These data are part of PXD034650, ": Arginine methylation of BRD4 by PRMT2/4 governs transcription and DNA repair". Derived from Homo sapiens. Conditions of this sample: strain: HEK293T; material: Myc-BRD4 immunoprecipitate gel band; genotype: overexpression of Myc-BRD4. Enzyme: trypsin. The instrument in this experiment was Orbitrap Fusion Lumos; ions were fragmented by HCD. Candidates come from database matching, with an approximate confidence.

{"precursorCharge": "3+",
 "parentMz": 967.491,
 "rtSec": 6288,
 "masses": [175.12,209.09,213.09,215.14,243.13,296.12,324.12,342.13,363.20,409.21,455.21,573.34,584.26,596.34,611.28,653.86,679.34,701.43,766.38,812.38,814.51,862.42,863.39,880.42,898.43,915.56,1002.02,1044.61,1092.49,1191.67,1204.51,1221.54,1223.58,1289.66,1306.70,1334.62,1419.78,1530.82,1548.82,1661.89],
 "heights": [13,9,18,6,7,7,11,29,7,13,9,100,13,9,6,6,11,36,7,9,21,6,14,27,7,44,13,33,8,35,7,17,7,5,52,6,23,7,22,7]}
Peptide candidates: {"EPS(fo)LKNSNPDEIEIDFETLKPSTLR": 0.45, "(fo)-EPSLKNSNPDEIEIDFETLKPSTLR": 0.40}
The site of the modification is ambiguous.
Protein's organism: Homo sapiens
Matched peaks for the leading candidate:
- 175.12: y1 +R
- 573.34: y5
- 701.43: y6 +K
- 814.51: y7 +L
- 915.56: y8 +T
- 1044.61: y9 +E
- 1191.67: y10 +F
- 596.34: y10 2+
- 1306.70: y11 +D
- 653.86: y11 2+
- 1419.78: y12 +I
- 1548.82: y13 +E
- 1002.02: y17 2+
- 342.13: b3 +EPS(fo)
- 455.21: b4 +L
- 898.43: b8
- 1530.82: y13-H2O
- 209.09: b2-H2O
- 324.12: b3-H2O
- 679.34: b6-H2O
- 880.42: b8-H2O
- 1092.49: b10-H2O
- 1221.54: b11-H2O
- 611.28: b11-H2O 2+
- 1334.62: b12-H2O
- 213.09: internal PS(fo)
- 215.14: internal TL
- 243.13: internal EI
- 584.26: internal PDEIE